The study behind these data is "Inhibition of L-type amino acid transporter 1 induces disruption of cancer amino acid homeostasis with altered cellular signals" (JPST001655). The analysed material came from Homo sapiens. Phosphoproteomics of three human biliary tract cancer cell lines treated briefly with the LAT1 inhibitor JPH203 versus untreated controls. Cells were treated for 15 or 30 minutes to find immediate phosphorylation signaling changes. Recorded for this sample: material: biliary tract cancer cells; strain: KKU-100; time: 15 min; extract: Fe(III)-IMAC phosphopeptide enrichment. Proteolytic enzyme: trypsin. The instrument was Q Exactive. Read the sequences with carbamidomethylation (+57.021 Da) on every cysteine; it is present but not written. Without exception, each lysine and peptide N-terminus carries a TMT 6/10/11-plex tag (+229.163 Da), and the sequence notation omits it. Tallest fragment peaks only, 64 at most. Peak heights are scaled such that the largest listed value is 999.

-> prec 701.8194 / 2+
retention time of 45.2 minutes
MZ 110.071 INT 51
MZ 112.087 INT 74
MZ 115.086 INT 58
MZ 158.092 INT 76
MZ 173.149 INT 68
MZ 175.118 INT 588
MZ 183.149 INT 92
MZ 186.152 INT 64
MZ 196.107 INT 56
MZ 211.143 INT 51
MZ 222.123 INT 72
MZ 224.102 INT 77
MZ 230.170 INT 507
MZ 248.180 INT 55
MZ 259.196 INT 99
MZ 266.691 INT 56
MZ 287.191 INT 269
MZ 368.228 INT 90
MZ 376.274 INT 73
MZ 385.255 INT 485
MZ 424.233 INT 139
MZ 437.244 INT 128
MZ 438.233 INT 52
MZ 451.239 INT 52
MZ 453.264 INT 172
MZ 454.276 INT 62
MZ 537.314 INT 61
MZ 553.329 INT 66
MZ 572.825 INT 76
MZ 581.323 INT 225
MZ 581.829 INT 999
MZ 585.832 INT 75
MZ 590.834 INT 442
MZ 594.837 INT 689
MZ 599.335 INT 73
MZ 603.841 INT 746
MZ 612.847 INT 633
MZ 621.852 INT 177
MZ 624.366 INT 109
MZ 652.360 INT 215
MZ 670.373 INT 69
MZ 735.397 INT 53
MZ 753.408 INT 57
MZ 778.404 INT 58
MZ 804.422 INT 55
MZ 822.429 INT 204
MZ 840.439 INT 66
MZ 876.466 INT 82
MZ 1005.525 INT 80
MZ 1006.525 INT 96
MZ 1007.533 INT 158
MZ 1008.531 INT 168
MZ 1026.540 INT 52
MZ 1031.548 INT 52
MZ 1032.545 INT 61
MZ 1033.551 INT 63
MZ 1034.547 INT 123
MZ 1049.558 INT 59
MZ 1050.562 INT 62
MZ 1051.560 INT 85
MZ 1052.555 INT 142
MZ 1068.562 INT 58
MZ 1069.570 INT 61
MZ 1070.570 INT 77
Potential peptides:
- GPS(ph)QATS(ph)PIR	likely
- GPSQAT(ph)S(ph)PIR	unlikely
Protein: [F-actin]-monooxygenase MICAL3 (MICAL3, Q7RTP6); Location: 1150-1159; Protein's organism: Homo sapiens
Assignments under the best match: 112.087 is imm. R-17 | 158.092 is y(1)-17 | 175.118 is y(1) | 230.170 is tag ion | 259.196 is a(1) | 287.191 is b(1) | 368.228 is y(3)-17 | 385.255 is y(3) | 453.264 is b(3)-98 | 454.276 is y(4)-98 | 581.323 is b(4)-98 | 652.360 is b(5)-98 | 753.408 is b(6)-98